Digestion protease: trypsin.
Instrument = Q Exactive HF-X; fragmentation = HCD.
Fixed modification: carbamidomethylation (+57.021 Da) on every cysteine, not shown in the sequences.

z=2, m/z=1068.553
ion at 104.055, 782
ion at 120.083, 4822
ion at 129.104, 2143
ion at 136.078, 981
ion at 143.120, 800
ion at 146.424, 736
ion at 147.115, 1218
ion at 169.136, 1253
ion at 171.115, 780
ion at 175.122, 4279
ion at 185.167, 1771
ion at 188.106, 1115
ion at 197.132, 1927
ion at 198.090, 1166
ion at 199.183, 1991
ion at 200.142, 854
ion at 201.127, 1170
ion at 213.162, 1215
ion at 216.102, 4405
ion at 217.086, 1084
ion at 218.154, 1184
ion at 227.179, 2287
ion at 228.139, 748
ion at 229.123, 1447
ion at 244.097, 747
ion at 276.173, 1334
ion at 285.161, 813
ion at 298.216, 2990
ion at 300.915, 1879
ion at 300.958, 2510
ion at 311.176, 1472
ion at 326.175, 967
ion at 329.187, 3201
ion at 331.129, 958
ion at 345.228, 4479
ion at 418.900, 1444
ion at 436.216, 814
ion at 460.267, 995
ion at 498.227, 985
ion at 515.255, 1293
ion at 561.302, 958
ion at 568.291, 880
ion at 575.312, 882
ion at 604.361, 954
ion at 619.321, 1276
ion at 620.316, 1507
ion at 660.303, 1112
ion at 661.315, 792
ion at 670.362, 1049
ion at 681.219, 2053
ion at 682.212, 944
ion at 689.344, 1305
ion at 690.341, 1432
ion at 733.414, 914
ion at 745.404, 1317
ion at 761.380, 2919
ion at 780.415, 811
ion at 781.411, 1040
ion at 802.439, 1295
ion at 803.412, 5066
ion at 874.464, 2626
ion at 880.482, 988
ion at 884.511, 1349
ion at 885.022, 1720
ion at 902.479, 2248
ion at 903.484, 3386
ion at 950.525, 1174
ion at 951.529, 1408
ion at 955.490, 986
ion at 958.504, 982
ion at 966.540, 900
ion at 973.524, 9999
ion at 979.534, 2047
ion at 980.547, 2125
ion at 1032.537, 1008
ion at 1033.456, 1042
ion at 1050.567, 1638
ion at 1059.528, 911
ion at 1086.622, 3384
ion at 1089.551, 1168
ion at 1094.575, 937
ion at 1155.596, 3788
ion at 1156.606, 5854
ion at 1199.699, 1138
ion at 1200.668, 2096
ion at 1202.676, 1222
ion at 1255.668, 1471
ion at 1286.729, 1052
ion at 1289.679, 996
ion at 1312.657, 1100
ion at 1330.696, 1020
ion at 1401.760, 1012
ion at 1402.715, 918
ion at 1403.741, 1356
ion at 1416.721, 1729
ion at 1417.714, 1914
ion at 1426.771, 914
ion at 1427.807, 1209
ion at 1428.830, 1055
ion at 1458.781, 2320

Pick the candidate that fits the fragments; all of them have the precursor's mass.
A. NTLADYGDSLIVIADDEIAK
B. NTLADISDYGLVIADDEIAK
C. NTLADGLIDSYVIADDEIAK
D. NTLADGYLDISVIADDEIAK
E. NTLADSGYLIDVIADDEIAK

(A)
b and y ions matched to peaks: 14 for A, 10 for B, 9 for C, 10 for D and 9 for E.

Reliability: confident
Peak annotations: y_9 at 973.524 | b_2 at 216.102 | y_10 at 1086.622 | b_3 at 329.187 | y_7 at 761.380 | y_8 at 874.464 | y_14 at 1458.781 | y_1-H2O at 129.104 | b_3-H2O at 311.176 | y_6 at 690.341 | y_15-H2O++ at 802.439 | b_5 at 515.255 | y_1 at 147.115 | y_2 at 218.154 | y_2-NH3 at 201.127 | b_2-H2O at 198.090 | y_11 at 1199.699 | a_2 at 188.106 | b_6-H2O at 660.303 | y_12 at 1286.729 | b_10-NH3 at 1033.456 | y_13 at 1401.760 | b_5-NH3 at 498.227 | immonium Y at 136.078 | y_5 at 575.312 | y_2-H2O at 200.142